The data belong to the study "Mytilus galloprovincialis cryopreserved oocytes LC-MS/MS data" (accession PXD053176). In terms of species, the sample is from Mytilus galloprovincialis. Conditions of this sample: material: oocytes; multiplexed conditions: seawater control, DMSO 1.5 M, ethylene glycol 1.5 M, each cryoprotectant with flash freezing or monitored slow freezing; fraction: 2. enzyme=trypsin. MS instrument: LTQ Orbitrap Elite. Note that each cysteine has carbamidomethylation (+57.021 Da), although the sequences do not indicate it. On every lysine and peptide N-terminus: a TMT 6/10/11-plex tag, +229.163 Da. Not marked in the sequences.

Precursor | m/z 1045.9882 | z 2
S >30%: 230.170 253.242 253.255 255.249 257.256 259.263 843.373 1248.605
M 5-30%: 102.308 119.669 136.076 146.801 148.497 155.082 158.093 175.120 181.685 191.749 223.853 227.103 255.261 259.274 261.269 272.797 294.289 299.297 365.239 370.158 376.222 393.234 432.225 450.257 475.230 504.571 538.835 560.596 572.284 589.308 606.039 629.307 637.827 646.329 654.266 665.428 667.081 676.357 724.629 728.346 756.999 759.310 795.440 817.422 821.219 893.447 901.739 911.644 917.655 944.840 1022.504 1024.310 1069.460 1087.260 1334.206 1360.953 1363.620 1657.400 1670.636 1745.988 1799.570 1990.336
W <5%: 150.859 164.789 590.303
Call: YGYDDPEVNYGPPGYR
Estimated confidence: confident, 99%
Molecular formula: C93[13C]4H132N21[15N]O30; Calculated mass: 2089.9584 Da; Bond coverage: 8 of 15; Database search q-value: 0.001; Organism: Mytilus galloprovincialis; Neutral mass: 2089.962 Da; Residues the ladder does not order: Y3-D4, P6-E7, V8-Y10, P12-Y15
Fragment assignments:
136.076  imm Y
158.093  y1-NH3
175.120  y1
230.170  intact tag
365.239  a1
393.234  b1
450.257  b2
475.230  y4-NH3
572.284  y5-NH3
589.308  y5
629.307  y6-NH3
646.329  y6
728.346  b4
843.373  b5
1022.504  y9
1069.460  b7
1248.605  y11
1363.620  y12